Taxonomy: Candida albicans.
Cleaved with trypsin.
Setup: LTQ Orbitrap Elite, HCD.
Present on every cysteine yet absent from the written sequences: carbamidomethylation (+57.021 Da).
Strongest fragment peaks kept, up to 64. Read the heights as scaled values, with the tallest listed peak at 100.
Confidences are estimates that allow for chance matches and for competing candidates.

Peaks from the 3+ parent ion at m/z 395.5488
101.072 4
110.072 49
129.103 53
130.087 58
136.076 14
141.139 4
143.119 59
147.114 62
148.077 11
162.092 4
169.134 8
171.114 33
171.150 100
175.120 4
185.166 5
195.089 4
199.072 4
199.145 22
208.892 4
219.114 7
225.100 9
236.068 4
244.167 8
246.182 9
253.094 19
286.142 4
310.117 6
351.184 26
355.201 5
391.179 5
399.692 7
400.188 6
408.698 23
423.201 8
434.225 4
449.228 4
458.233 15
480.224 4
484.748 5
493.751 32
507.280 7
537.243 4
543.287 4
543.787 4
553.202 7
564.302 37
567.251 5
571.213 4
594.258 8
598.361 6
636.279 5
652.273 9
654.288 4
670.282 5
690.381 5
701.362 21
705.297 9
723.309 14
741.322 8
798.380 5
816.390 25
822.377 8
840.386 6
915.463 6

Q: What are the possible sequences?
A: VVAVDHGSSSVK
Estimated confidence: 99%

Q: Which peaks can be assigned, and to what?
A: 110.072 imm. H; 129.103 y1-H2O; 130.087 y1-NH3; 143.119 internal VA-CO; 147.114 y1; 171.114 internal VA; 171.150 a2; 195.089 internal HG; 199.145 b2; 225.100 internal DH-CO; 246.182 y2; 253.094 internal DH; 286.142 internal AVD; 310.117 internal DHG; 351.184 y7 2+; 399.692 y8-H2O 2+; 400.188 y8-NH3 2+; 408.698 y8 2+; 423.201 internal AVDH; 449.228 y9-H2O 2+; 458.233 y9 2+; 484.748 y10-H2O 2+; 493.751 y10 2+; 507.280 y5; 543.287 y11 2+; 543.787 y11 2+ isotope; 564.302 y6; 701.362 y7; 798.380 y8-H2O; 816.390 y8; 915.463 y9

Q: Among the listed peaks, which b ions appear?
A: b2.

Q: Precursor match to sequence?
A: The m/z should be 395.5472 in theory, so the error is +4.1 ppm.